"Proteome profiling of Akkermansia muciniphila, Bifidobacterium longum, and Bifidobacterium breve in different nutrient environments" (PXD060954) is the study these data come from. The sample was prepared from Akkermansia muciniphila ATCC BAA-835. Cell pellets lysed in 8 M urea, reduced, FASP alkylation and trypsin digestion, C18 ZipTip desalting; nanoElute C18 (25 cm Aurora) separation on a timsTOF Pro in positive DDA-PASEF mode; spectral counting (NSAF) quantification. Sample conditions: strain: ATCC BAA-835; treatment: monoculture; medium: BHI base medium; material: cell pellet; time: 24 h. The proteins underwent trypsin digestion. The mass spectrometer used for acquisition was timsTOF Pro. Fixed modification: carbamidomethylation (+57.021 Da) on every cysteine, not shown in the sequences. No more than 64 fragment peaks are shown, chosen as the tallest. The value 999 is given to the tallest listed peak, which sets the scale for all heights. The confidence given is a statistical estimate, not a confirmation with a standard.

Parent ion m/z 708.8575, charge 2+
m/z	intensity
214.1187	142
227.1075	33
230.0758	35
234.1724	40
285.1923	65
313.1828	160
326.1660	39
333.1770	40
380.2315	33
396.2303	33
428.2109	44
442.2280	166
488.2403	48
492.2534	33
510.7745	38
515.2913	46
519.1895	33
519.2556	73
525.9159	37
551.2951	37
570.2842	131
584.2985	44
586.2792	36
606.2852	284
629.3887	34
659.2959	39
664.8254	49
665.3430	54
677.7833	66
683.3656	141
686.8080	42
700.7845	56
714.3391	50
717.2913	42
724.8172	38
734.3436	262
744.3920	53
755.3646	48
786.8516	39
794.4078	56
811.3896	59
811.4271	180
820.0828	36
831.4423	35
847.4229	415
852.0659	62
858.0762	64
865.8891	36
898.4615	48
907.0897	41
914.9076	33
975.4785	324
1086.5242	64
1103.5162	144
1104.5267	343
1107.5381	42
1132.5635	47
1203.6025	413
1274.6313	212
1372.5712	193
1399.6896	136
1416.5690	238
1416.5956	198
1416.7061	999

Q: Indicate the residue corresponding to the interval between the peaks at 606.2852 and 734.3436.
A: A difference of 128.0584 is observed; it matches glutamine (Q), residue mass 128.0586.

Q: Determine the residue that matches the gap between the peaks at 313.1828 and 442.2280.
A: Delta = 129.0452; match: glutamate (E) (residue mass 129.0426).

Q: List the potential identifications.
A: {"AAAVEQLQSWADK": 0.99}

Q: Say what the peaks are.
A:
- y3, 333.1770
- y4, 519.2556
- y5, 606.2852
- y6, 734.3436
- y7, 847.4229
- y8, 975.4785
- y8 2+, 488.2403
- y9, 1104.5267
- y10, 1203.6025
- y11, 1274.6313
- b3, 214.1187
- b4, 313.1828
- b5, 442.2280
- b6, 570.2842
- b7, 683.3656
- b8, 811.4271
- b9, 898.4615
- y9-H2O, 1086.5242
- y12-NH3 2+, 664.8254
- b8-NH3, 794.4078
- a4, 285.1923
- precursor, 1416.7061
- int(AVEQ), 428.2109

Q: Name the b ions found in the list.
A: b3, b4, b5, b6, b7, b8 and b9.